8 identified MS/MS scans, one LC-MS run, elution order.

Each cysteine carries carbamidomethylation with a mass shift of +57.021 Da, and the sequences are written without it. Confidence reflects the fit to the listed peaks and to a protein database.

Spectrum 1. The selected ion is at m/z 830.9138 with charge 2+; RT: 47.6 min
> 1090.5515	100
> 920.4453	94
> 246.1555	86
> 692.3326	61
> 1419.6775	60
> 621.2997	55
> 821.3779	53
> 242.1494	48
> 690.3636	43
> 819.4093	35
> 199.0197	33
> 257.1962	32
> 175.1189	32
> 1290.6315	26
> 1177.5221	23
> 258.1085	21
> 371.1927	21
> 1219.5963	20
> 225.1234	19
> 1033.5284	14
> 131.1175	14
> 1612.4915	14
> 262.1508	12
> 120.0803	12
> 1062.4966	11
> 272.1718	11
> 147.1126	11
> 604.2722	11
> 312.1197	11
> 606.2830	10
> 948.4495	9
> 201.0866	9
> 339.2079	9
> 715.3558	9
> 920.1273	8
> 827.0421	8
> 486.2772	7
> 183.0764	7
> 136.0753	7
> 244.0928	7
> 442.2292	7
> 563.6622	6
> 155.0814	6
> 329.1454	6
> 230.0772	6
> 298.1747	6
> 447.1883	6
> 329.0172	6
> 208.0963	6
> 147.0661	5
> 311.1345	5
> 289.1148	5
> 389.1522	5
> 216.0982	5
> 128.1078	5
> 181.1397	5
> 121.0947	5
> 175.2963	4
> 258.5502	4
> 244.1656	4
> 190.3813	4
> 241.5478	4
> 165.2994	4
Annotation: y1+ 175.12 | y2+ 246.16 | y5+ 621.30 | y6+ 692.33 | y7+ 821.38 | y8+ 920.45 | y9+ 1033.53 | y10+ 1090.55 | y11+ 1219.60 | y12+ 1290.63 | y13+ 1419.68 | b2+ 242.15 | b3+ 371.19 | b4+ 442.23 | y5-NH3+ 604.27 | b2-NH3+ 225.12 | internal EA-H2O 183.08 | internal EA 201.09 | internal QE 258.11 | internal QEA-H2O 311.13 | internal QEA 329.15 | internal APYD 447.19 | imm. Y 136.08
Peptide candidates:
1. IQEAEGIVEAPYDAR, probability 0.99
Modifications: none; Calculated mass: 1659.8104 Da; Mass error: +1.6 ppm; Share of listed intensity explained: 64%; Backbone bonds with an ion: 11 of 14; Neutral mass: 1659.813 Da

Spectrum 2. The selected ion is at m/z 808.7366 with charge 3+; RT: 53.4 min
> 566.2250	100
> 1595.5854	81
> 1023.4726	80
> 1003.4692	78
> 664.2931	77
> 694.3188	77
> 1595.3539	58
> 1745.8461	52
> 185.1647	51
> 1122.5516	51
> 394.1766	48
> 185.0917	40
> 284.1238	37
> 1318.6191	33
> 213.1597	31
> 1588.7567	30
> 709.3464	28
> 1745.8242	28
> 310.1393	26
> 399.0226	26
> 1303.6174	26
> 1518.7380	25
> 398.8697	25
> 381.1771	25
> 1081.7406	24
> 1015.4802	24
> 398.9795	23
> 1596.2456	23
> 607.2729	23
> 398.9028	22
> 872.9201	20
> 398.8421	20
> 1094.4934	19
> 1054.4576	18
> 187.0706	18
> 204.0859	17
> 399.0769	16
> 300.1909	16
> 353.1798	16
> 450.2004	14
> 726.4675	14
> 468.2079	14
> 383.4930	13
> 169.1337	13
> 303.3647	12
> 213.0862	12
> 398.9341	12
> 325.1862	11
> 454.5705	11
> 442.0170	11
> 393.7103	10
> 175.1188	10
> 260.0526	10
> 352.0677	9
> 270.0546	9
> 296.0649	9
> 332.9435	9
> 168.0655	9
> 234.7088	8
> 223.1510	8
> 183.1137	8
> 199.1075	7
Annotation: y3+ 394.18 | y5+ 566.23 | y6+ 694.32 | y9+ 1023.47 | y10+ 1122.55 | y14+ 1518.74 | y16++ 872.92 | b2+ 213.16 | b3+ 300.19 | a2+ 185.16 | internal PDA 284.12 | internal PPD 310.14 | internal PPDA 381.18 | internal PPDAPE 607.27
Peptide candidates:
1. VLSPPDAPEGPLEVTDIKGDSCK, probability 0.90
Modifications: only the fixed ones; Calculated mass: 2423.1890 Da; Mass error: -0.4 ppm; Share of listed intensity explained: 36%; Backbone bonds with an ion: 9 of 22; Neutral mass: 2423.188 Da

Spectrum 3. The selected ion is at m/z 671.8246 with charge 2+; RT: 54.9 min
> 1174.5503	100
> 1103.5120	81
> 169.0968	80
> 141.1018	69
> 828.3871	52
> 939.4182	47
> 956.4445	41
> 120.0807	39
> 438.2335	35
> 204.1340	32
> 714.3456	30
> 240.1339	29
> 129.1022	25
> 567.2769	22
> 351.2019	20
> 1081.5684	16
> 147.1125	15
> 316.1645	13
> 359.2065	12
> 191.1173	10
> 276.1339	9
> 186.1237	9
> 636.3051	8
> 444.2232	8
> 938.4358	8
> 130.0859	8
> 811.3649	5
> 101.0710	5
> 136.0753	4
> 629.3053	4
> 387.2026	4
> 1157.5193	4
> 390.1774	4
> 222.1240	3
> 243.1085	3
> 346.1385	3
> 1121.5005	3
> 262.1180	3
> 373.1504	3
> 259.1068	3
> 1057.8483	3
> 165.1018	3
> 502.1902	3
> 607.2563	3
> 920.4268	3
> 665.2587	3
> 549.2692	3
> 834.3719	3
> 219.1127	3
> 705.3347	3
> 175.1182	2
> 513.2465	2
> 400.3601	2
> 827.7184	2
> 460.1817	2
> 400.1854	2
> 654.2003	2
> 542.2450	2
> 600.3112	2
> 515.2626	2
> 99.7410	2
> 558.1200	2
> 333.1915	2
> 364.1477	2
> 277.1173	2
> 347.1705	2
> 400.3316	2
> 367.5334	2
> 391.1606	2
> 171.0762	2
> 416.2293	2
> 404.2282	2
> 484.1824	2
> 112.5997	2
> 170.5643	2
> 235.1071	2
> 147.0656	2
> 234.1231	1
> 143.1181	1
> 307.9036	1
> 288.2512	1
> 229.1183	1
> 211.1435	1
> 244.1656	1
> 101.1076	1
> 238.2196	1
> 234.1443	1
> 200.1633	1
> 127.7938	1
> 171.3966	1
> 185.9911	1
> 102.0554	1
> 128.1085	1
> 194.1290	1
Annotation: y1+ 147.11 | y2+ 204.13 | y3+ 351.20 | y4+ 438.23 | y5+ 567.28 | y6+ 714.35 | y7+ 828.39 | y8+ 956.44 | y9+ 1103.51 | y10+ 1174.55 | y11++ 636.31 | b2+ 169.10 | b3+ 240.13 | b4+ 387.20 | b5+ 515.26 | b6+ 629.31 | y1-H2O+ 129.10 | y1-NH3+ 130.09 | y2-H2O+ 186.12 | y3-H2O+ 333.19 | y5-H2O+ 549.27 | y7-NH3+ 811.36 | y8-H2O+ 938.44 | y8-NH3+ 939.42 | y10-NH3+ 1157.52 | b3-H2O+ 222.12 | b10-H2O+ 1121.50 | a2+ 141.10 | a4+ 359.21 | internal AF-CO 191.12 | internal AF 219.11 | internal NF-CO 234.12 | internal SF 235.11 | internal QN 243.11 | internal FE-H2O 259.11 | internal NF 262.12 | internal FQ 276.13 | internal FE 277.12 | internal PAF 316.16 | internal FES-H2O 346.14 | internal AFQ 347.17 | internal FES 364.15 | internal NFE-H2O 373.15 | internal FQN 390.18 | internal NFE 391.16 | internal PAFQ 444.22 | internal PAFQNF 705.33 | imm. Q 101.07 | imm. K 101.11 | imm. E 102.06 | imm. F 120.08
Peptide candidates:
1. APAFQNFESFGK, probability 0.99
Modifications: none; Calculated mass: 1341.6354 Da; Mass error: -0.5 ppm; Share of listed intensity explained: 90%; Backbone bonds with an ion: 11 of 11; Neutral mass: 1341.635 Da

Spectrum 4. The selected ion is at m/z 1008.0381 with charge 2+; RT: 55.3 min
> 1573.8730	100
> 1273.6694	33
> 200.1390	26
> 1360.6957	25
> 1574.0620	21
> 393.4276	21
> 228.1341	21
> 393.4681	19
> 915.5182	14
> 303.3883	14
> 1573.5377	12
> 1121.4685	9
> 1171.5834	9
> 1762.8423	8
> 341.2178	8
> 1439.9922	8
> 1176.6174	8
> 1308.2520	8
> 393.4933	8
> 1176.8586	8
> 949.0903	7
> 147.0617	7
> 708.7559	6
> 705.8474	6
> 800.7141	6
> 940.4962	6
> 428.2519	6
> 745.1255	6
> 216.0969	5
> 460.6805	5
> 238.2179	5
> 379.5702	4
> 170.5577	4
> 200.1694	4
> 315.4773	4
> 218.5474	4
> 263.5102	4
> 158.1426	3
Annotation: y8+ 915.52 | y11+ 1176.62 | y12+ 1273.67 | y13+ 1360.70 | b2+ 228.13 | b3+ 341.22 | b4+ 428.25 | a2+ 200.14
Peptide candidates:
1. NILSQVSPSSSPLQTETVK, probability 0.90
Modifications: none; Calculated mass: 2014.0582 Da; Mass error: +1.7 ppm; Share of listed intensity explained: 30%; Backbone bonds with an ion: 7 of 18; Neutral mass: 2014.062 Da

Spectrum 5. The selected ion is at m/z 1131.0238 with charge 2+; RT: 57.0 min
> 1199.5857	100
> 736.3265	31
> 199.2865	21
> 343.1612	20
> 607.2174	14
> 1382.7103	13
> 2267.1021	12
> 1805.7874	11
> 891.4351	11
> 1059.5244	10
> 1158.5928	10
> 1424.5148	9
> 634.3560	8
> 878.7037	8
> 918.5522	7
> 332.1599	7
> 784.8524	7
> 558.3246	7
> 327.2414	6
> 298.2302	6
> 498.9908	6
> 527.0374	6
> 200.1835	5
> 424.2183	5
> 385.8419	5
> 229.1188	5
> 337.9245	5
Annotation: y3+ 424.22 | y5+ 634.36 | y7+ 891.44 | y10+ 1199.59 | y15+ 1805.79 | b2+ 229.12 | b3+ 343.16 | internal PAY 332.16 | internal PAYCD 607.22
Peptide candidates:
1. LDNLPAYCDPPNPCPLNYK, probability 0.90
Modifications: only the fixed ones; Calculated mass: 2260.0293 Da; Mass error: +1.7 ppm; Share of listed intensity explained: 51%; Backbone bonds with an ion: 7 of 18; Neutral mass: 2260.033 Da

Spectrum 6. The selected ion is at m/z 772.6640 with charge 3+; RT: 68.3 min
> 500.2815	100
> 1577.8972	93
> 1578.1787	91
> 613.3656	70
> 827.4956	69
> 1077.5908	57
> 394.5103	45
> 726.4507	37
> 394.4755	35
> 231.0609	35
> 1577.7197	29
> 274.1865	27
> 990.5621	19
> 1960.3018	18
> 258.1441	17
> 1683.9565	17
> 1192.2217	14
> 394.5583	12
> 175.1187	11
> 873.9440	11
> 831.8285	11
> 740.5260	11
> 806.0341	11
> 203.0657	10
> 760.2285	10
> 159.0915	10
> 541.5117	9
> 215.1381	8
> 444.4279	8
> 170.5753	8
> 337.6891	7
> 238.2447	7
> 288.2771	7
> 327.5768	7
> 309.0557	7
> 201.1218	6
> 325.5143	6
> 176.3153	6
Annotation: y1+ 175.12 | y2+ 274.19 | y4+ 500.28 | y5+ 613.37 | y6+ 726.45 | y7+ 827.50 | y8+ 990.56 | y9+ 1077.59 | b2+ 231.06 | b7-H2O+ 760.23 | a2+ 203.07 | internal TI 215.14
Peptide candidates:
1. DDDDESTDSCVSYTILPEVR, probability 0.90
Modifications: only the fixed ones; Calculated mass: 2314.9747 Da; Mass error: -2.0 ppm; Share of listed intensity explained: 47%; Backbone bonds with an ion: 9 of 19; Neutral mass: 2314.970 Da

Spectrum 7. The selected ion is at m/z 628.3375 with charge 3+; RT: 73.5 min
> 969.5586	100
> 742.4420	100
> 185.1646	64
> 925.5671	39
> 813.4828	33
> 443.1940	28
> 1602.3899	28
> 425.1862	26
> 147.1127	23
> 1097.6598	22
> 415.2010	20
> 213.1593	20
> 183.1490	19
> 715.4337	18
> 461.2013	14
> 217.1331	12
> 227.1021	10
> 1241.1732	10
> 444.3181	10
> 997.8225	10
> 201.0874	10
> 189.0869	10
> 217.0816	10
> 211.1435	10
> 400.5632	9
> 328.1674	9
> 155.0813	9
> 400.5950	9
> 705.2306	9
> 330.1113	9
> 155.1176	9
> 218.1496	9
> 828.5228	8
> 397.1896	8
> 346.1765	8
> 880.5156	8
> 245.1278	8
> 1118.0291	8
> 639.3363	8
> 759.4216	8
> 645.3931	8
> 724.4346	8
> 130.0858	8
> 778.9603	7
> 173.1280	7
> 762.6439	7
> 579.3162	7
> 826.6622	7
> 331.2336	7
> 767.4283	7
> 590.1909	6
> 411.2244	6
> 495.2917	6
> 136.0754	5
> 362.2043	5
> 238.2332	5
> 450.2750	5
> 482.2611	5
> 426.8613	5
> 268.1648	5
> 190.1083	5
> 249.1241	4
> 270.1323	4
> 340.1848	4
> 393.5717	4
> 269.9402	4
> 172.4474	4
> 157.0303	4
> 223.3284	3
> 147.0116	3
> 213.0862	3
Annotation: y1+ 147.11 | y3+ 331.23 | y4+ 444.32 | y7+ 715.43 | y8+ 828.52 | y9+ 925.57 | b2+ 217.08 | y1-NH3+ 130.09 | a2+ 189.09
Peptide candidates:
1. SEAELTPETPLEAALALK, probability 0.90
Modifications: none; Calculated mass: 1881.9935 Da; Mass error: -1.5 ppm; Share of listed intensity explained: 14%; Backbone bonds with an ion: 7 of 17; Neutral mass: 1881.991 Da

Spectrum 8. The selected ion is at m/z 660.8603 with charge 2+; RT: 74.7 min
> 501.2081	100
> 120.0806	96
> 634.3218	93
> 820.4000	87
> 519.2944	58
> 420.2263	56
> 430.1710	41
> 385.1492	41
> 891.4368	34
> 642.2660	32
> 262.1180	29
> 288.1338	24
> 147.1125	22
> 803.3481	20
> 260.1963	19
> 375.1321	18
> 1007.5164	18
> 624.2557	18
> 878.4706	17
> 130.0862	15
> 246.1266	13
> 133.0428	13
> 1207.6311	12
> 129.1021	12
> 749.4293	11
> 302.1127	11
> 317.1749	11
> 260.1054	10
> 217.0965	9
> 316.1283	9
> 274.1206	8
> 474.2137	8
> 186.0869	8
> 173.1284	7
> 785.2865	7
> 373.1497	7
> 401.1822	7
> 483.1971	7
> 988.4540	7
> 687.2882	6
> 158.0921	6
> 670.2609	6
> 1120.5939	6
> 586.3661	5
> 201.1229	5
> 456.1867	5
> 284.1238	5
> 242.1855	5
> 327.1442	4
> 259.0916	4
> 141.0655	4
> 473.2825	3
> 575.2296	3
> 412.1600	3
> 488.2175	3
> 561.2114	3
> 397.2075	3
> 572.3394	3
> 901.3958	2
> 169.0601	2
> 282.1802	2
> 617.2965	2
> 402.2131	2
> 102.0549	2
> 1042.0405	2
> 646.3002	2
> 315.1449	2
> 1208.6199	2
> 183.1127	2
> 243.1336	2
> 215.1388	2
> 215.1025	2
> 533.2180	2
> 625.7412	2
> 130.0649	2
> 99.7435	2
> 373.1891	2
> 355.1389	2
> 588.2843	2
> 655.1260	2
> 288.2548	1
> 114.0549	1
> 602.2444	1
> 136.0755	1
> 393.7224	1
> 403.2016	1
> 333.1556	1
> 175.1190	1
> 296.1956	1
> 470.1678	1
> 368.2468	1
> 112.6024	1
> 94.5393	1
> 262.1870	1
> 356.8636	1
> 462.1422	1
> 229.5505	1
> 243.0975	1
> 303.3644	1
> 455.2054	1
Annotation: y1+ 175.12 | y4+ 473.28 | y5+ 586.37 | y6+ 749.43 | y7+ 878.47 | y8+ 1007.52 | y9+ 1120.59 | y10+ 1207.63 | b2+ 201.12 | y1-NH3+ 158.09 | b2-H2O+ 183.11 | b3-H2O+ 296.20 | a2+ 173.13 | imm. E 102.05 | imm. Y 136.08
Peptide candidates:
1. ISLEEYLNALR, probability 0.90
Modifications: none; Calculated mass: 1319.7085 Da; Mass error: -1.9 ppm; Share of listed intensity explained: 9%; Backbone bonds with an ion: 8 of 10; Neutral mass: 1319.706 Da

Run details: This sample is of Schistosoma mansoni origin. The peptides result from digestion with trypsin. Run on Q Exactive HF.